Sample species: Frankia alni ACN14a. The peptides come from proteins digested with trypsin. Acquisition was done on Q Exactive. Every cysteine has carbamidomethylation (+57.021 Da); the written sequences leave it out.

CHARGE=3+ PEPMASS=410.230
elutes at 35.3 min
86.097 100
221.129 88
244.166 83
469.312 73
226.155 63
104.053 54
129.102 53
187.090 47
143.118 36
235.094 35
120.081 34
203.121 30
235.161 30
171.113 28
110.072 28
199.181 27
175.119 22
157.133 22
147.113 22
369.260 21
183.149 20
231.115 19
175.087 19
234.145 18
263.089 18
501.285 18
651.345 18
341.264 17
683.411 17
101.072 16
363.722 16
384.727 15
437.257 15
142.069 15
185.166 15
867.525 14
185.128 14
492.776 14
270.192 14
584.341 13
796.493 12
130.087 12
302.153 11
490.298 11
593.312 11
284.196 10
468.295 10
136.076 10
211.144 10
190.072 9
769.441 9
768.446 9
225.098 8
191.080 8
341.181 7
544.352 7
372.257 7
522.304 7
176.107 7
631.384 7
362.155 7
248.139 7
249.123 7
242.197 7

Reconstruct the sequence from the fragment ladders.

The precursor is at m/z 410.230, its charge is 3+, and its neutral mass is 1227.668 Da.

y fragments, read from the C-terminus, starting with one water and one proton (19.018):
y1 147.113: +128.095 = K
y2 244.166: +97.053 = P
y3 372.257: +128.091 = K
y4 469.312: +97.055 = P
y5 584.341: +115.029 = D
y6 683.411: +99.070 = V
y7 796.493: +113.082 = L/I
y8 867.525: +71.032 = A
From the last y ion to the intact peptide (MH+): 361.15 = a gap of unknown composition

The b-ion series, read from the N-terminus, with a start of 1.007 (one proton):
b2 263.089: +262.082 = a gap consistent with D + F, or D + M(+15.99), or M + M
b3 362.155: +99.066 = V

Together the steps give (262.082 Da)VALVDPKPK, with each open stretch written as its mass. Any L could be I.

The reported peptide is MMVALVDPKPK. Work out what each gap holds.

262.082 = MM (calculated 262.081)
Peptide mass: 1227.672 Da (calculated).

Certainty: almost certain, 99%
Explained peaks: 147.113 y1, 244.166 y2, 372.257 y3, 469.312 y4, 235.161 y4^2, 584.341 y5, 683.411 y6, 796.493 y7, 867.525 y8, 263.089 b2, 362.155 b3, 129.102 y1-H2O, 130.087 y1-NH3, 226.155 y2-H2O, 235.094 a2, 284.196 VAL internal, 302.153 MVA internal, 341.181 DPK internal, 86.097 immonium L/I, 104.053 immonium M